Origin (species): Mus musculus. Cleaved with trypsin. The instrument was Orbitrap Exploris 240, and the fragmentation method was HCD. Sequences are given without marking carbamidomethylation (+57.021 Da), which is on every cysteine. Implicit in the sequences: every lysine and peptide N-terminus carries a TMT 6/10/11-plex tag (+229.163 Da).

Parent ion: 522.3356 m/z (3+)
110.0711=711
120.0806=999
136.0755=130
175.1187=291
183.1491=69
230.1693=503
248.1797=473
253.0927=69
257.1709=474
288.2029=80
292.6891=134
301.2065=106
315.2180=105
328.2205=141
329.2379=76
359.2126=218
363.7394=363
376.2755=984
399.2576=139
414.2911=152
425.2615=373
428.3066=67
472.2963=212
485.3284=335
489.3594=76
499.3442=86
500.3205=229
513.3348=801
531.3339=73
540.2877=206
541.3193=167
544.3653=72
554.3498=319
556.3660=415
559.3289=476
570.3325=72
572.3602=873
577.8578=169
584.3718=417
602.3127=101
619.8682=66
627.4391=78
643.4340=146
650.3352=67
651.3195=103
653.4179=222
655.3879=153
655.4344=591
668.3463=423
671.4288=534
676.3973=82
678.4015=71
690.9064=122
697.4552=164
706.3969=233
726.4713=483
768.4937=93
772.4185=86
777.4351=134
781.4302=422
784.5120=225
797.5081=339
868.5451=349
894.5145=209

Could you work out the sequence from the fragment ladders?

The precursor ion at m/z 522.3356 carries charge 3+, so its neutral mass is 1563.985 Da.

Reading from the C-terminal end, the y series starts at water plus a proton (19.018):
y1 376.2755: +357.2577 = K(+229.16)
y2 513.3348: +137.0593 = H
y3 584.3718: +71.0370 = A
y4 697.4552: +113.0834 = L/I
y5 768.4937: +71.0385 = A
Whole peptide (MH+) minus the last y ion: 796.50 = unidentified residues

Series: b; read from: N-terminus; start: a proton (1.007):
b1 329.2379: +328.2306 = V with the terminal +229.16
b2 428.3066: +99.0687 = V
b3 499.3442: +71.0376 = A
b4 556.3660: +57.0218 = G
b5 655.4344: +99.0684 = V
b6 726.4713: +71.0369 = A
b7 797.5081: +71.0368 = A
b8 868.5451: +71.0370 = A

We match the spectrum to VVAGVAAALAHK, calculated mass 1563.987 Da. Note that the steps do not separate L from I.

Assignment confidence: 99%
Interpreted peaks: 110.0711: H immonium | 230.1693: tag ion | 257.1709: y2²⁺ | 292.6891: y3²⁺ | 329.2379: b1 | 376.2755: y1 | 428.3066: b2 | 499.3442: b3 | 513.3348: y2 | 556.3660: b4 | 584.3718: y3 | 627.4391: a5 | 655.4344: b5 | 697.4552: y4 | 726.4713: b6 | 768.4937: y5 | 797.5081: b7 | 868.5451: b8